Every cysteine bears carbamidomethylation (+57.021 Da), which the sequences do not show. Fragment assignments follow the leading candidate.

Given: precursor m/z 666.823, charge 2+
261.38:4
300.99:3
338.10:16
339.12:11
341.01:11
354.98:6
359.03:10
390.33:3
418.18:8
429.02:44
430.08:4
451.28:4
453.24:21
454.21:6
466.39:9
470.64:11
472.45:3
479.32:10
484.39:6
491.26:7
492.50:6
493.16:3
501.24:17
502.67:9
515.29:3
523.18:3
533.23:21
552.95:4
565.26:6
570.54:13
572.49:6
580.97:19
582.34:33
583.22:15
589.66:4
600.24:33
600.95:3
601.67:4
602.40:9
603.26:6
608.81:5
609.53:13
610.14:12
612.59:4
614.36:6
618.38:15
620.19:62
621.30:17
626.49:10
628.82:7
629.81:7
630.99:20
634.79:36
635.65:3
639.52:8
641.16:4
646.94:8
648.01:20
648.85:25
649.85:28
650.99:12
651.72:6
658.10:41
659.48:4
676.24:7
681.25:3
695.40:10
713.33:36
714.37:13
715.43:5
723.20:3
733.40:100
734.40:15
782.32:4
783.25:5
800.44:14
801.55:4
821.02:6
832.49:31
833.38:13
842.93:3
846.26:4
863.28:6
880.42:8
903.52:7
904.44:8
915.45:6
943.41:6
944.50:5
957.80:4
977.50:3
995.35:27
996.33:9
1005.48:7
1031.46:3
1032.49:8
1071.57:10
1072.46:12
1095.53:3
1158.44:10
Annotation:
| m/z | ion |
|---|---|
| 418.18 | y3 |
| 533.23 | y4 |
| 620.19 | y5 |
| 733.40 | y6 |
| 832.49 | y7 |
| 903.52 | y8 |
| 1031.46 | y9 |
| 580.97 | y10²⁺ |
| 501.24 | b5 |
| 600.24 | b6 |
| 713.33 | b7 |
| 800.44 | b8 |
| 915.45 | b9 |
| 1158.44 | b11 |
| 515.29 | y4-H2O |
| 582.34 | b6-H2O |
| 695.40 | b7-H2O |
| 782.32 | b8-H2O |
| 658.10 | prec-H2O²⁺ |
| 583.22 | b6-H2O iso1 |
| 621.30 | y5 iso1 |
| 714.37 | b7 iso1 |
| 734.40 | y6 iso1 |
| 801.55 | b8 iso1 |
| 833.38 | y7 iso1 |
Sequence: ATEQAVLSDNER
How sure: 0.99
Theoretical neutral mass: 1331.6317 Da | Share of listed intensity explained: 44% | Backbone bonds with an ion: 9 of 11 | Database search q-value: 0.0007 | Observed mass: 1331.631 Da | Order not shown by the fragments: A1-T2, N10-E11

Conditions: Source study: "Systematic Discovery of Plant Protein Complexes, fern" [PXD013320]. This one is from Ceratopteris richardii. Sample conditions: run type: fraction series; material: frond extract; extract: native extract, size exclusion chromatography. The protease used was trypsin. Acquisition was done on Orbitrap Fusion. Low-resolution MS/MS; allow 0.5 m/z on fragment masses.